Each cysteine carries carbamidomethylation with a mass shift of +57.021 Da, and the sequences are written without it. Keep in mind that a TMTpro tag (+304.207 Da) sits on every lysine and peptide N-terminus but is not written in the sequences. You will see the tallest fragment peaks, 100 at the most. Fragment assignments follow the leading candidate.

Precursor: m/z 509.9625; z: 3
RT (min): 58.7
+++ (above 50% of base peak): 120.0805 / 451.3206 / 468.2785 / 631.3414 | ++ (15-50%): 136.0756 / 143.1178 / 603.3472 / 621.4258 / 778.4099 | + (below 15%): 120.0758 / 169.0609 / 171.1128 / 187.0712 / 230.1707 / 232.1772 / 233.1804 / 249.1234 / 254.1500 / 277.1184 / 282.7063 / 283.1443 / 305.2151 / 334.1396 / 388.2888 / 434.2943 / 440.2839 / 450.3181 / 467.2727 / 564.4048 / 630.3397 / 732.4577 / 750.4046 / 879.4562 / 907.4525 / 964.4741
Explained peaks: y1 +K 451.3206; y2 +I 564.4048; y2++ 282.7063; y3 +G 621.4258; b1 +Y 468.2785; b2 +Y 631.3414; b3 +F 778.4099; b4 +E 907.4525; b5 +G 964.4741; y1-NH3 434.2943; y4-H2O 732.4577; a1 440.2839; a2 603.3472; a4 879.4562; int. GI-CO 143.1178; int. EG-H2O 169.0609; int. GI 171.1128; int. EG 187.0712; int. FE-CO 249.1234; int. FE 277.1184; int. FEG 334.1396; imm. F 120.0805; imm. Y 136.0756; cleaved tag 305.2151
Proposed peptide: YYFEGIK
Reliability: confident
PTMs: only the fixed ones
Formula: C62[13C]14H112N10[15N]4O18
Calculated monoisotopic mass: 1526.8630 Da
Error: +1.7 ppm
Protein match: Activator of 90 kDa heat shock protein ATPase homolog 1 (AHSA1, O95433)
Species: Homo sapiens
Neutral mass: 1526.866 Da

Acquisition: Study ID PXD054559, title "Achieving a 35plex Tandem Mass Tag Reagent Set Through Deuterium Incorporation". The sample originates from Homo sapiens. The sample: material: cells. The peptides result from digestion with trypsin. Acquired with HCD fragmentation.